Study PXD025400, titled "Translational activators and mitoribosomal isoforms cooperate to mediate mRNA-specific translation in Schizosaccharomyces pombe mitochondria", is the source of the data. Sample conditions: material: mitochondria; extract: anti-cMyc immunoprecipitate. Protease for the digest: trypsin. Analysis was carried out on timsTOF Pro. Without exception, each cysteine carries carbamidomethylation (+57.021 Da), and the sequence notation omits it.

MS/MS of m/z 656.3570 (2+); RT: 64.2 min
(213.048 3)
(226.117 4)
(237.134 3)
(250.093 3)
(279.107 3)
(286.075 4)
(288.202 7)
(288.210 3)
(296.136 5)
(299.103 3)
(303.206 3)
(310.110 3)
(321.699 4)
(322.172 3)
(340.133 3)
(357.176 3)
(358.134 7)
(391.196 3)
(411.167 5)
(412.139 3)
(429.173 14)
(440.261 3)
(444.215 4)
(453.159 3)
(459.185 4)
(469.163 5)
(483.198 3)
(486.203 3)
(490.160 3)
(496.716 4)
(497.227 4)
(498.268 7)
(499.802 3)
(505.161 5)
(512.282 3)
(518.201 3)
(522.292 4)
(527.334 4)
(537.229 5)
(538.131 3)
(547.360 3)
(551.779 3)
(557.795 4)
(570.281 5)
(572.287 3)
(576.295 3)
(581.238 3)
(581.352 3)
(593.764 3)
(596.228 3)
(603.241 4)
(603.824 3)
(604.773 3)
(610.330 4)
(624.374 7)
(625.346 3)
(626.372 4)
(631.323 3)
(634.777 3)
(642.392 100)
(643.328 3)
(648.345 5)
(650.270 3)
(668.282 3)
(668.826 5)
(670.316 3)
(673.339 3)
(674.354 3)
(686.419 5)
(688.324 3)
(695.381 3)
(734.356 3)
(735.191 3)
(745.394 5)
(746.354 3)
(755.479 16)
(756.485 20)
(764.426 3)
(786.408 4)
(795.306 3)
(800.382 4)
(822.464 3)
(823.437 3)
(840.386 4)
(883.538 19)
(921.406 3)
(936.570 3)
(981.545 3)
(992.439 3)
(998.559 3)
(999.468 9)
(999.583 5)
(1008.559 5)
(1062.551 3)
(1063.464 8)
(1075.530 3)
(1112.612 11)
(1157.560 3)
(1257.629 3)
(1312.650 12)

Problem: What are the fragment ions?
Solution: 288.20 is y2, 642.39 is y6, 321.70 is y6²⁺, 755.48 is y7, 883.54 is y8, 998.56 is y9, 1112.61 is y10, 429.17 is b4, 670.32 is b6, 527.33 is y5-H2O, 624.37 is y6-H2O, 981.55 is y9-NH3, 296.14 is b3-H2O, 411.17 is b4-H2O, 412.14 is b4-NH3, 357.18 is DQL internal, 358.13 is QND internal

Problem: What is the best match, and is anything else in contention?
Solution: {"AQNDQLPSLGLR": "99%"}

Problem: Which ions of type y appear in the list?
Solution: y2, y6, y7, y8, y9 and y10.